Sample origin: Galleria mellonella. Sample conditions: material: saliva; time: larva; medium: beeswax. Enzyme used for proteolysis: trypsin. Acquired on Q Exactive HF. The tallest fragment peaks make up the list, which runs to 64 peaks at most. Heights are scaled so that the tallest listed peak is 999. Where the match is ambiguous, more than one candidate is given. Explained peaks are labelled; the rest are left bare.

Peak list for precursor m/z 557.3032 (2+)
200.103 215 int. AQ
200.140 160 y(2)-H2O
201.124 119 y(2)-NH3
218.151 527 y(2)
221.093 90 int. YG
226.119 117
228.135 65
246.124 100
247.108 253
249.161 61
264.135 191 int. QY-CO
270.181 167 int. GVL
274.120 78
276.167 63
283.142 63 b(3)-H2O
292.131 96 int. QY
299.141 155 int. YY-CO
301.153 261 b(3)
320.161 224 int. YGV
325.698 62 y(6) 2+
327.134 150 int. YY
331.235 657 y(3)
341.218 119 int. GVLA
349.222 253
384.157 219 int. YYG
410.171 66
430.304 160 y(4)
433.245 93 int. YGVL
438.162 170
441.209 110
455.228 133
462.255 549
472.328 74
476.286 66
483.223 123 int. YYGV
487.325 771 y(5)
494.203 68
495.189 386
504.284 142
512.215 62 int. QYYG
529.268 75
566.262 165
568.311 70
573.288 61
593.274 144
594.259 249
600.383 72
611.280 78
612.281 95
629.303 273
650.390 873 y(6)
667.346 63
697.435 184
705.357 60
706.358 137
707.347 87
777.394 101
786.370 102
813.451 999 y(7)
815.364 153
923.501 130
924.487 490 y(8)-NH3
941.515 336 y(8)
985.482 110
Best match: TAQYYGVLAK
Match confidence: high, 99%
Molecular formula: C52H80N12O15 | Precursor error: +4.7 ppm | Explained intensity: 59% | Source protein: Arylphorin-like (LOC113516215, A0ABM3N0F0) | Protein positions: 193-202 | Taxon: Galleria mellonella | Neutral mass: 1112.592 Da | Cleavage: one end was not made by the enzyme | Residues whose order the peaks leave open: T1-A2, A9-K10